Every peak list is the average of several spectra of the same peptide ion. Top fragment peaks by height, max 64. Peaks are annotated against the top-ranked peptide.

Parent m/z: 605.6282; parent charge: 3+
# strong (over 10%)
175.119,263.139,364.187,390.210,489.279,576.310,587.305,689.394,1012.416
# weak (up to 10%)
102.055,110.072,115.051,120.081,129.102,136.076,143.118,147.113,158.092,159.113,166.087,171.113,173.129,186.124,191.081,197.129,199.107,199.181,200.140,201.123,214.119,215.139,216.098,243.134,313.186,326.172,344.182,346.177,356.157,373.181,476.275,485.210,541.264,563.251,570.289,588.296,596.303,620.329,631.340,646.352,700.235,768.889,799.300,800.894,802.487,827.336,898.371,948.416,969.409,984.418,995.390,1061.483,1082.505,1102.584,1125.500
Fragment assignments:
576.310,y5
689.394,y6
175.119,y1
489.279,y4
390.210,y3
143.118,a2
171.113,b2
373.181,y3-NH3
995.390,b9-H2O
158.092,y1-NH3
110.072,imm H
620.329,y11++
802.487,y7
346.177,internal VVM[Oxidation]
1102.584,y10
Likeliest peptide: AVVM[Oxidation]D[Carboxy]HDANIISVSQR
Probability correct: 0.99
Elemental formula: C74H123N23O28S
Matched intensity: 34%
Taxon: Escherichia coli
Residues whose order the peaks leave open: A1-V2, V3-D5, D7-N9, S14-Q15

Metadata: Organism: Escherichia coli. Which fragmentation method? HCD.